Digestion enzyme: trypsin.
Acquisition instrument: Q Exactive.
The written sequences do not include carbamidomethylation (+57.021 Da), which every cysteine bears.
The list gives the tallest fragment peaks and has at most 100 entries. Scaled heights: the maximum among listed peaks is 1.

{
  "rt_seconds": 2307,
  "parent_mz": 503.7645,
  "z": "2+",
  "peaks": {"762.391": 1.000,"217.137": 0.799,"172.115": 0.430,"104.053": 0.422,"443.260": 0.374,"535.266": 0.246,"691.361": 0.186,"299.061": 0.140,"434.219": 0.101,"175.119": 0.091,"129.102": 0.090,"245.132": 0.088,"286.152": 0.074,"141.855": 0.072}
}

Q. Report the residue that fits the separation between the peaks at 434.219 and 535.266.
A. The peaks are 101.047 apart, matching threonine (T) with residue mass 101.048.

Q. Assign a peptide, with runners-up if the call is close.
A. MLAGVTMGAR
Conf.: 99%

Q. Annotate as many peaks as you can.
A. immonium M = 104.053, y1 = 175.119, a2 = 217.137, b2 = 245.132, y3-NH3 = 286.152, y4 = 434.219, y5 = 535.266, y7 = 691.361, y8 = 762.391

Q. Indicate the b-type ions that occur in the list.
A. b2.

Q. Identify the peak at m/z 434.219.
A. m/z: 434.219 | Ion: y4 | Description: the last 4 residues (MGAR), charge 1+

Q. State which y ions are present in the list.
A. y1, y4, y5, y7 and y8.